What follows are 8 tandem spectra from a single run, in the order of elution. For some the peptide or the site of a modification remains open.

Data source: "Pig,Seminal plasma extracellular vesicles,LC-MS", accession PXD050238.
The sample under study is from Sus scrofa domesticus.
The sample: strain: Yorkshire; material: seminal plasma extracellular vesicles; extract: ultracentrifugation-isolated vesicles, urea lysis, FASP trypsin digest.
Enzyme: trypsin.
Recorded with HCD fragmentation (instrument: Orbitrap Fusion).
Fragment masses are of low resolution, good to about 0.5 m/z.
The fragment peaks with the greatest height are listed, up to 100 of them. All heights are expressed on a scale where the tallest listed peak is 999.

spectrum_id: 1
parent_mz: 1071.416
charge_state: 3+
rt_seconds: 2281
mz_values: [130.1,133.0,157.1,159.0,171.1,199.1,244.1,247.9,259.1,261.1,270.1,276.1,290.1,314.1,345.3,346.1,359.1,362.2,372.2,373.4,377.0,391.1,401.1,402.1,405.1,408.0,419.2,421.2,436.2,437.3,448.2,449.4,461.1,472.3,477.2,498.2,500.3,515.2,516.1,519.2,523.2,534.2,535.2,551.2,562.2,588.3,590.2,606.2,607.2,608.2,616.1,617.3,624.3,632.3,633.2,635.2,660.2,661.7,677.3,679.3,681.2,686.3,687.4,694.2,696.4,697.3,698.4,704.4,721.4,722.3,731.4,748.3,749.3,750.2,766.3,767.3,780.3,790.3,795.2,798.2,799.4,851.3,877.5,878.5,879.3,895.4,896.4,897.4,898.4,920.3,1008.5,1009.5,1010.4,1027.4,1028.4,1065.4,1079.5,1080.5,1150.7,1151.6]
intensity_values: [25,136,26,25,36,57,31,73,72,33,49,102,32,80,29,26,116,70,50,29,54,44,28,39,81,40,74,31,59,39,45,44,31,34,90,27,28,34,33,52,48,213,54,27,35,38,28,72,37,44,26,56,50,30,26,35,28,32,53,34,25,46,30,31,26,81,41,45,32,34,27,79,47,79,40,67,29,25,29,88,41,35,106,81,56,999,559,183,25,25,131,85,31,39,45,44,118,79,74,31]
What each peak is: 261.1 (y2+) | 362.2 (y3+) | 477.2 (y4+) | 697.3 (y6+) | 798.2 (y7+) | 895.4 (y8+) | 1008.5 (y9+) | 1079.5 (y10+) | 1150.7 (y11+) | 276.1 (b2+) | 405.1 (b3+) | 534.2 (b4+) | 694.2 (b5+) | 795.2 (b6+) | 130.1 (y1-NH3+) | 679.3 (y6-H2O+) | 780.3 (y7-H2O+) | 877.5 (y8-H2O+) | 535.2 (b4+ isotope) | 698.4 (y6+ isotope) | 799.4 (y7+ isotope) | 896.4 (y8+ isotope) | 1009.5 (y9+ isotope) | 1080.5 (y10+ isotope) | 1151.6 (y11+ isotope)
What it could be: {"DC(cam)EEC(cam)TC(cam)GQN(deam)AISC(cam)C(cam)N(deam)TAAIPTGYDTNK": "65%", "DC(cam)EEC(cam)TC(cam)GQ(deam)N(deam)AISC(cam)C(cam)NTAAIPTGYDTNK": "15%", "DC(cam)EEC(cam)TC(cam)GQ(deam)NAISC(cam)C(cam)N(deam)TAAIPTGYDTNK": "10%"}

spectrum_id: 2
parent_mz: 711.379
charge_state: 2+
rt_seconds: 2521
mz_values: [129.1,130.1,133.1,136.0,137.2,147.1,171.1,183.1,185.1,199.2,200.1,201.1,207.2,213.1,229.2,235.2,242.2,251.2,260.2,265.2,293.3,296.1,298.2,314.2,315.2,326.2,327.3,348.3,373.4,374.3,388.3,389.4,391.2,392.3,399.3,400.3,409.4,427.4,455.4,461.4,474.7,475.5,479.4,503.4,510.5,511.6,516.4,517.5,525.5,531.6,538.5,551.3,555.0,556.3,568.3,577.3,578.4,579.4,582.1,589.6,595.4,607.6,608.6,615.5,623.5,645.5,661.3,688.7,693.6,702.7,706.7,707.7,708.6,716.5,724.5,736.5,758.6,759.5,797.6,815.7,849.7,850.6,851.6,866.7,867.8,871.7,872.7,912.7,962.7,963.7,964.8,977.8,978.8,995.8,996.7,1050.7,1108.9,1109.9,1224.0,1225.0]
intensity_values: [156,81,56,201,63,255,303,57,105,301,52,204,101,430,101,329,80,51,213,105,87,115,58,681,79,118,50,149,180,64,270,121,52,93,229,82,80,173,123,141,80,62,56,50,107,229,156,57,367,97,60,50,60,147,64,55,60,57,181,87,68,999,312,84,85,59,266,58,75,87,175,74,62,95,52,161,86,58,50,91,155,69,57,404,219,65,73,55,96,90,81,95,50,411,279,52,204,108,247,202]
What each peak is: 147.1 (y1+) | 260.2 (y2+) | 373.4 (y3+) | 510.5 (y4+) | 607.6 (y5+) | 706.7 (y6+) | 866.7 (y7+) | 995.8 (y8+) | 1108.9 (y9+) | 555.0 (y9++) | 1224.0 (y10+) | 199.2 (b2+) | 314.2 (b3+) | 427.4 (b4+) | 556.3 (b5+) | 716.5 (b6+) | 815.7 (b7+) | 912.7 (b8+) | 525.5 (b9++) | 582.1 (b10++) | 589.6 (y5-H2O+) | 849.7 (y7-NH3+) | 296.1 (b3-H2O+) | 409.4 (b4-H2O+) | 538.5 (b5-H2O+) | 797.6 (b7-H2O+) | 171.1 (a2+) | 399.3 (a4+) | 702.7 (p-H2O++) | 374.3 (y3+ isotope) | 608.6 (y5+ isotope) | 707.7 (y6+ isotope) | 850.6 (y7-NH3+ isotope) | 867.8 (y7+ isotope) | 996.7 (y8+ isotope) | 1109.9 (y9+ isotope) | 1225.0 (y10+ isotope)
What it could be: {"TPN(deam)IEC(cam)VPHLIK": "99%"}

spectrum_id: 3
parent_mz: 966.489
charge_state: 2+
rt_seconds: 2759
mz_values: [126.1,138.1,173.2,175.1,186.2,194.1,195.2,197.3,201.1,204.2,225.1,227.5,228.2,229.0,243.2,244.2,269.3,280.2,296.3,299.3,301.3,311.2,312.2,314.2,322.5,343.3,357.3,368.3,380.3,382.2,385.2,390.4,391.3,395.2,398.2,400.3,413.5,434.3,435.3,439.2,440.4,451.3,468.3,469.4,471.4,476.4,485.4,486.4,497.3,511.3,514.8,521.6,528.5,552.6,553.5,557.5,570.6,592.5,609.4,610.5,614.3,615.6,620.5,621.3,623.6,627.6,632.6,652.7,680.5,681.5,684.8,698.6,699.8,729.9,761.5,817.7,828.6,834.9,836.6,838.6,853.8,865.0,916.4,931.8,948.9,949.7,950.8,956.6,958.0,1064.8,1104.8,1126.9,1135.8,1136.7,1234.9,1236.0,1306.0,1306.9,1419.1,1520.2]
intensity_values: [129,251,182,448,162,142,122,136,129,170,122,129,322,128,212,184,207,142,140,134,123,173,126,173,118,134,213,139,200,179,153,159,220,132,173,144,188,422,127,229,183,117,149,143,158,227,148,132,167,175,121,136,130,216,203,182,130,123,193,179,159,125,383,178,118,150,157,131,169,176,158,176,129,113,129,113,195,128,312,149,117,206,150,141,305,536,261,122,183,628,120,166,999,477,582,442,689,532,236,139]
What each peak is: 175.1 (y1+) | 434.3 (y4+) | 620.5 (y6+) | 836.6 (y8+) | 949.7 (y9+) | 1064.8 (y10+) | 1135.8 (y11+) | 1234.9 (y12+) | 1306.0 (y13+) | 1419.1 (y14+) | 1520.2 (y15+) | 228.2 (b2+) | 413.5 (b4+) | 627.6 (b6+) | 698.6 (b7+) | 680.5 (b7-H2O+) | 681.5 (b7-NH3+) | 958.0 (p-H2O++) | 435.3 (y4+ isotope) | 621.3 (y6+ isotope) | 950.8 (y9+ isotope) | 1136.7 (y11+ isotope) | 1236.0 (y12+ isotope) | 1306.9 (y13+ isotope)
What it could be: {"VQNATLAVAN(deam)ITN(deam)ADSATR": "98%"}

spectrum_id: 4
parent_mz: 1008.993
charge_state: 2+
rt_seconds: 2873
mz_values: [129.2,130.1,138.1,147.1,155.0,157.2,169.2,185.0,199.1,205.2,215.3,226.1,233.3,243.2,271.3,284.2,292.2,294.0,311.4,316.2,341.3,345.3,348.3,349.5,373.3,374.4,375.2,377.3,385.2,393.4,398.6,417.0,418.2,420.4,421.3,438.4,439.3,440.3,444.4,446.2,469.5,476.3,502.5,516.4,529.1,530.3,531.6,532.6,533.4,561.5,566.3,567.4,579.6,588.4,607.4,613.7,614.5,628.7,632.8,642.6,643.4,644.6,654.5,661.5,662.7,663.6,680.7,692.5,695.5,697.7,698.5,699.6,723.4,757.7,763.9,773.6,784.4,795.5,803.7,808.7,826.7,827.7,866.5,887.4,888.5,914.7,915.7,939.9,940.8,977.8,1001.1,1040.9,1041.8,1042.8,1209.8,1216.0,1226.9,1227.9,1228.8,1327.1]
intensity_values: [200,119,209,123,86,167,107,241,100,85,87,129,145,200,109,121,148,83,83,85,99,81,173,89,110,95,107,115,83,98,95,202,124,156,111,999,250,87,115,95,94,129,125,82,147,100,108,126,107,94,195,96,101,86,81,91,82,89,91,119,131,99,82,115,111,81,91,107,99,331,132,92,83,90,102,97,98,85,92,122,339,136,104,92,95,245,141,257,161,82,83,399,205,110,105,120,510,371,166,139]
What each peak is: 147.1 (y1+) | 284.2 (y2+) | 341.3 (y3+) | 438.4 (y4+) | 697.7 (y6+) | 826.7 (y7+) | 939.9 (y8+) | 1040.9 (y9+) | 1226.9 (y10+) | 316.2 (b3+) | 532.6 (b5+) | 692.5 (b6+) | 977.8 (b8+) | 420.4 (y4-H2O+) | 773.6 (b7-H2O+) | 439.3 (y4+ isotope) | 698.5 (y6+ isotope) | 827.7 (y7+ isotope) | 940.8 (y8+ isotope) | 1041.8 (y9+ isotope) | 1227.9 (y10+ isotope)
What it could be: {"ALMTN(deam)C(cam)VWTIEMKPGHK": "90%"}

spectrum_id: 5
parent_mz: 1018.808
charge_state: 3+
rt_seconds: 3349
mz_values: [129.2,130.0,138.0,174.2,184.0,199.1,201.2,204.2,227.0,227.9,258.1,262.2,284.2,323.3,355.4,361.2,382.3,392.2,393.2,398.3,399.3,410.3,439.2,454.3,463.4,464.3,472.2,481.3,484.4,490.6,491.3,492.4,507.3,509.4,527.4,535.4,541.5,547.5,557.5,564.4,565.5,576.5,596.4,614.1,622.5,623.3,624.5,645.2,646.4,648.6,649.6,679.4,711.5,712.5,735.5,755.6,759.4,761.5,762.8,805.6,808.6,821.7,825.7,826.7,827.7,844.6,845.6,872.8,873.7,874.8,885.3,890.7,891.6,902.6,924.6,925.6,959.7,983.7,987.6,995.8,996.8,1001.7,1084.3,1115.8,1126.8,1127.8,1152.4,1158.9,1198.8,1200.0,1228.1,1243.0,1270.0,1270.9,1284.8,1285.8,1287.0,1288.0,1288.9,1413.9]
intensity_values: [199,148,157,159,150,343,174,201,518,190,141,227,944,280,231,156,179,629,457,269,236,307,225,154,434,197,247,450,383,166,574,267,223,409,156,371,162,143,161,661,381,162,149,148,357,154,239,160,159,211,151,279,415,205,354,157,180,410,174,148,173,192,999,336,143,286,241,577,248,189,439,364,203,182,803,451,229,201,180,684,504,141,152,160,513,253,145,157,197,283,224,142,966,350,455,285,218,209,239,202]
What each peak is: 262.2 (y2+) | 507.3 (y4+) | 564.4 (y5+) | 711.5 (y6+) | 825.7 (y7+) | 924.6 (y8+) | 995.8 (y9+) | 1126.8 (y10+) | 1284.8 (y12+) | 1413.9 (y13+) | 527.4 (b5+) | 890.7 (b8+) | 987.6 (b9+) | 821.7 (b17++) | 1115.8 (b23++) | 547.5 (y5-NH3+) | 808.6 (y7-NH3+) | 323.3 (b3-H2O+) | 622.5 (b6-H2O+) | 1198.8 (b12-H2O+) | 712.5 (y6+ isotope) | 826.7 (y7+ isotope) | 891.6 (b8+ isotope) | 925.6 (y8+ isotope) | 996.8 (y9+ isotope) | 1127.8 (y10+ isotope) | 1285.8 (y12+ isotope)
What it could be: {"EPNSVLLHPN(deam)GGAPEGAEGTMAVNFGNMDK": "85%", "something else": "15%"}

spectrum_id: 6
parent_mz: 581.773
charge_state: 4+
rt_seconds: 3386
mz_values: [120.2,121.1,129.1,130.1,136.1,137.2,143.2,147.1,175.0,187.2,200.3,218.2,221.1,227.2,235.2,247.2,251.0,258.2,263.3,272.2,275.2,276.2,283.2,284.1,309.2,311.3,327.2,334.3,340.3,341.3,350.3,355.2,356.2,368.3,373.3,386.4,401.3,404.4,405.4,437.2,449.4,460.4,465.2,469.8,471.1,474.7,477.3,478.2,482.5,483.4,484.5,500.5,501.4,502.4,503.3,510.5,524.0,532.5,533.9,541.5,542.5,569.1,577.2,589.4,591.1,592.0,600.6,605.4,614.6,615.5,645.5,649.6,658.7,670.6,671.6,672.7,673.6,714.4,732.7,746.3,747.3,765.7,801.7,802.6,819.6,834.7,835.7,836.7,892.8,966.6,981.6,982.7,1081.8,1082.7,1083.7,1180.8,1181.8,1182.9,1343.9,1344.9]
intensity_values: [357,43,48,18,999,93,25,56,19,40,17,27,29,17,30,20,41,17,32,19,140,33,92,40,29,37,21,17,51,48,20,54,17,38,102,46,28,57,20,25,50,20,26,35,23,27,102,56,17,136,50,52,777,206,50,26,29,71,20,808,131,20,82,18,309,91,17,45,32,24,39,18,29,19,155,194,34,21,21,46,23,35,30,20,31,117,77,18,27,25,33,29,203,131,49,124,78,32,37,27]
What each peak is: 218.2 (y2+) | 275.2 (y3+) | 404.4 (y4+) | 501.4 (y5+) | 614.6 (y6+) | 671.6 (y7+) | 834.7 (y8+) | 981.6 (y9+) | 340.3 (b3+) | 477.3 (b4+) | 645.5 (b6+) | 819.6 (b8+) | 966.6 (b9+) | 1081.8 (b10+) | 541.5 (b10++) | 1180.8 (b11+) | 591.1 (b11++) | 1343.9 (b12+) | 672.7 (b12++) | 386.4 (y4-H2O+) | 483.4 (y5-H2O+) | 714.4 (b7-H2O+) | 120.2 (immonium F) | 136.1 (immonium Y) | 405.4 (y4+ isotope) | 502.4 (y5+ isotope) | 835.7 (y8+ isotope) | 1082.7 (b10+ isotope) | 1181.8 (b11+ isotope) | 1344.9 (b12+ isotope)
What it could be: {"DSHHPASSFN(deam)VYFYGIPQ(deam)GAK": "95%"}

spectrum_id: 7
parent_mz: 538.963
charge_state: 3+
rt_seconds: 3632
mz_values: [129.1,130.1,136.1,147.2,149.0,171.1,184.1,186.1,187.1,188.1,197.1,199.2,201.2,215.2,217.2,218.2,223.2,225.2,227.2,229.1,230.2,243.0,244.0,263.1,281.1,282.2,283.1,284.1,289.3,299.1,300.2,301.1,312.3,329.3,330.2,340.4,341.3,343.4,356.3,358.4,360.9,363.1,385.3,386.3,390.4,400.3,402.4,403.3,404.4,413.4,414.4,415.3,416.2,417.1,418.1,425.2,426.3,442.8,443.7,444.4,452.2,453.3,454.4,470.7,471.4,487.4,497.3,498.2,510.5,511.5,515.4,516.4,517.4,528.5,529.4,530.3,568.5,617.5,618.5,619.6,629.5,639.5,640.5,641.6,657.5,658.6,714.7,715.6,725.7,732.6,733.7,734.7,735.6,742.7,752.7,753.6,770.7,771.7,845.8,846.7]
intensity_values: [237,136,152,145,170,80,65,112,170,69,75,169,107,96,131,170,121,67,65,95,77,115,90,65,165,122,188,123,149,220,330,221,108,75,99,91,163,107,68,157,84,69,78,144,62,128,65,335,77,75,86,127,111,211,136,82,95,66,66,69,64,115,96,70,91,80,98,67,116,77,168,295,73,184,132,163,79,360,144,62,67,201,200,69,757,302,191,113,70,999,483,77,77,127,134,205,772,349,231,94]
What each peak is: 147.2 (y1+) | 218.2 (y2+) | 289.3 (y3+) | 403.3 (y4+) | 516.4 (y5+) | 617.5 (y6+) | 732.6 (y7+) | 845.8 (y8+) | 358.4 (b3+) | 471.4 (b4+) | 528.5 (b5+) | 657.5 (b6+) | 770.7 (b7+) | 385.3 (y4-H2O+) | 340.4 (b3-H2O+) | 341.3 (b3-NH3+) | 510.5 (b5-H2O+) | 639.5 (b6-H2O+) | 404.4 (y4+ isotope) | 517.4 (y5+ isotope) | 618.5 (y6+ isotope) | 658.6 (b6+ isotope) | 733.7 (y7+ isotope) | 771.7 (b7+ isotope) | 846.7 (y8+ isotope)
What it could be: {"KN(deam)NLGELIN(deam)TLNAAK": "65%", "KNN(deam)LGELIN(deam)TLNAAK": "25%", "KN(deam)NLGELINTLN(deam)AAK": "5%"}

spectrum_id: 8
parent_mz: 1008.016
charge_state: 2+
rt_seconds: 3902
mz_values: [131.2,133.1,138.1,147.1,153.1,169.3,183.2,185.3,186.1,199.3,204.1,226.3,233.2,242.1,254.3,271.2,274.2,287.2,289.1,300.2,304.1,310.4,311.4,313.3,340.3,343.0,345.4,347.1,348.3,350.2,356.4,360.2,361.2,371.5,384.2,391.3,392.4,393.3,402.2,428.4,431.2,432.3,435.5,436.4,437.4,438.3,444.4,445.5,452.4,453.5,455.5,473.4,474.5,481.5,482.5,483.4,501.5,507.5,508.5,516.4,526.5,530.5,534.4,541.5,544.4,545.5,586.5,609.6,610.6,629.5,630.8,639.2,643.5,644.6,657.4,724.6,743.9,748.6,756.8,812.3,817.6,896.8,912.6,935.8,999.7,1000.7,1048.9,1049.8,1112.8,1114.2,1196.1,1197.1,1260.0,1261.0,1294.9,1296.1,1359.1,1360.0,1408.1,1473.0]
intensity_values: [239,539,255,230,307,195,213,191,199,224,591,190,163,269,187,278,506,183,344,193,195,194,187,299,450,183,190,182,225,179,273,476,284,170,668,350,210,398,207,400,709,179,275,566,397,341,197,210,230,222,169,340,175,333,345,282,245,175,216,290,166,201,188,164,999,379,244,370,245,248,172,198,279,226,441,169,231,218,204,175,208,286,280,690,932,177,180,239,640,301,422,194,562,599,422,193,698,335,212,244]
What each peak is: 147.1 (y1+) | 508.5 (y4+) | 609.6 (y5+) | 724.6 (y6+) | 912.6 (y8+) | 1112.8 (y10+) | 1260.0 (y11+) | 1359.1 (y12+) | 274.2 (b2+) | 345.4 (b3+) | 402.2 (b4+) | 473.4 (b5+) | 544.4 (b6+) | 657.4 (b7+) | 756.8 (b8+) | 455.5 (b5-H2O+) | 526.5 (b6-H2O+) | 445.5 (a5+) | 516.4 (a6+) | 629.5 (a7+) | 545.5 (b6+ isotope) | 1360.0 (y12+ isotope)
What it could be: {"LC(cam)AGAAIVFLSTSN(deam)TM(ox)TIK": "98%"}